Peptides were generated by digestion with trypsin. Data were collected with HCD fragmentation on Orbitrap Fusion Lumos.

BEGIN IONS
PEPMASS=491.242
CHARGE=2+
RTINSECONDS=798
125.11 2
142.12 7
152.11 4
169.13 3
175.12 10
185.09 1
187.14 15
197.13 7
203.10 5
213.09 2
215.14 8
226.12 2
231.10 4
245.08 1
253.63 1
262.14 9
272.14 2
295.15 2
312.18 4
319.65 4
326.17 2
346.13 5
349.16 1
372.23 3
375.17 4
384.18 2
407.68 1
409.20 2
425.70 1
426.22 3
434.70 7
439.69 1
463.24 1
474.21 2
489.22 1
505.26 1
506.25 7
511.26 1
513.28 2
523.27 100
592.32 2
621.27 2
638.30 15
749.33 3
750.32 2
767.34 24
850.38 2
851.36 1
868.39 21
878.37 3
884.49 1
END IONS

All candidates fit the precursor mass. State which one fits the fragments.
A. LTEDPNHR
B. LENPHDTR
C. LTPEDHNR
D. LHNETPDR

LTEDPNHR (A).

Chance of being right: 0.99
Ion assignments: 175.12 y1, 185.09 DP-CO internal, 187.14 a2, 197.13 b2-H2O, 203.10 TE-CO internal, 213.09 DP internal, 215.14 b2, 231.10 TE internal, 245.08 ED internal, 253.63 y4-NH3²⁺, 262.14 y4²⁺, 295.15 y2-NH3, 312.18 y2, 319.65 y5²⁺, 326.17 b3-H2O, 346.13 TED internal, 349.16 PNH internal, 375.17 y6-H2O²⁺, 384.18 y6²⁺, 409.20 y3-NH3, 425.70 y7-H2O²⁺, 426.22 y3, 434.70 y7²⁺, 505.26 y4-H2O, 506.25 y4-NH3, 523.27 y4, 621.27 y5-NH3, 638.30 y5, 749.33 y6-H2O, 750.32 y6-NH3, 767.34 y6, 850.38 y7-H2O, 851.36 y7-NH3, 868.39 y7